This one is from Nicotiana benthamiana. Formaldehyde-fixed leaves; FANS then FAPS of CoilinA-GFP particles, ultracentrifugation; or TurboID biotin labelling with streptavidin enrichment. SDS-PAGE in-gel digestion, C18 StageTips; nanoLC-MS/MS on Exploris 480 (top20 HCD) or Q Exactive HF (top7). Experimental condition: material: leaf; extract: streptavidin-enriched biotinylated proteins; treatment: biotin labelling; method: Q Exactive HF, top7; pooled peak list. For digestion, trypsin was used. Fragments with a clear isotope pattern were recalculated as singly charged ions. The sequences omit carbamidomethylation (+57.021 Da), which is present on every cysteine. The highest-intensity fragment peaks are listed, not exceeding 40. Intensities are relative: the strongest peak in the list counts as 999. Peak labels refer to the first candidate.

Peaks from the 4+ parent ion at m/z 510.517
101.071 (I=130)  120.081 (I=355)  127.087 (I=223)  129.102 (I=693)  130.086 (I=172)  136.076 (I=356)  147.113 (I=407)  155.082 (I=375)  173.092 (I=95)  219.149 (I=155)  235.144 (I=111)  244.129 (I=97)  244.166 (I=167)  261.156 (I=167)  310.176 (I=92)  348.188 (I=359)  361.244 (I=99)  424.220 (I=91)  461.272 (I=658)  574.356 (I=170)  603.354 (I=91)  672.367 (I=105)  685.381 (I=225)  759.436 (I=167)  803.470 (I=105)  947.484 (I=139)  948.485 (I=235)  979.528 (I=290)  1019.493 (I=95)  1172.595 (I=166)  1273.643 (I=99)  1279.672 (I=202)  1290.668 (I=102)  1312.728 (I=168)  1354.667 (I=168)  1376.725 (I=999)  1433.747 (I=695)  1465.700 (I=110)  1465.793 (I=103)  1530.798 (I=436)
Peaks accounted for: 129.102 = y1-H2O, 461.272 = y4, 147.113 = y1, 348.188 = y3, 120.081 = imm. F, 685.381 = y6-NH3, 130.086 = y1-NH3, 574.356 = y5, 261.156 = y2, 1172.595 = b10-H2O, 219.149 = b4-H2O++, 101.071 = imm. Q, 1465.700 = b12, 1273.643 = b11-CH4SO, 244.129 = y2-NH3
Possible sequences:
- KVNLDKEFESM[+15.9949]QLLSNK [0.90]
Mods: oxidation on M11
Share of listed intensity explained: 41%
Bonds covered: 5 of 16
Neutral mass: 2038.039 Da
Order taken from the database: K1-Q12